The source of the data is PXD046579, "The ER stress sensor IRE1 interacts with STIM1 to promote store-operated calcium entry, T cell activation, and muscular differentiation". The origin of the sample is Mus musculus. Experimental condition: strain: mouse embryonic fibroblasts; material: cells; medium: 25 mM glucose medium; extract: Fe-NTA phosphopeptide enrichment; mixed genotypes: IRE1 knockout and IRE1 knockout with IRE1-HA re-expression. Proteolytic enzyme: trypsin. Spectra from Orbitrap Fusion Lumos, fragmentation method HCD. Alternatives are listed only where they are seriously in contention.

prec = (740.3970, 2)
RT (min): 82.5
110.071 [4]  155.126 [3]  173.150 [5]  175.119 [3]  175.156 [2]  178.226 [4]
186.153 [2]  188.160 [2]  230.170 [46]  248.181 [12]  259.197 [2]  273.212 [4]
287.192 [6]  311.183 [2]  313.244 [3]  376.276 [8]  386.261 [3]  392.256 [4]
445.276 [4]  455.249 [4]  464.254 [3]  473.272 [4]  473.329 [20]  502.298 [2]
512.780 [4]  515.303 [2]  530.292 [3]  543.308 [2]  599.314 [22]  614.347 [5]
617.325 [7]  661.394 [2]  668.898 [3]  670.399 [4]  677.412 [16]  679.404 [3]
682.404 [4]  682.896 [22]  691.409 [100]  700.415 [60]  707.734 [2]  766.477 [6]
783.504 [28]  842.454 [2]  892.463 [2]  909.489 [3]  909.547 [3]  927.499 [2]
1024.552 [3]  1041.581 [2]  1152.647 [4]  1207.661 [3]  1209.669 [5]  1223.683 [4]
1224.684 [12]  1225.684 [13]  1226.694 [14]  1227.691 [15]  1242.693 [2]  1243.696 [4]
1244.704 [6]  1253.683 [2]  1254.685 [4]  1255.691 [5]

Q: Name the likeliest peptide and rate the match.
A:
#1 (tmt)-GWGS(ph)PGRPK(tmt) | confident

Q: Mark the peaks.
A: 691.409: precursor-H3PO4^2 | 230.170: intact tag | 783.504: y5 | 599.314: b4-H3PO4 | 473.329: y2 | 376.276: y1 | 287.192: b1 | 766.477: y5-NH3 | 445.276: a2 | 473.272: b2 | 392.256: y5^2 | 455.249: b7-H3PO4^2 | 909.547: y7-H3PO4 | 530.292: b3 | 909.489: b7-H3PO4 | 311.183: PGR internal | 502.298: a3 | 259.197: a1

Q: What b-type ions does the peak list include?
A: b1, b2 and b3.

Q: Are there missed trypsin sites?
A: None.

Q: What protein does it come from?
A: Zinc finger SWIM domain-containing protein 8 (Zswim8, Q3UHH1), residues 1129 to 1137.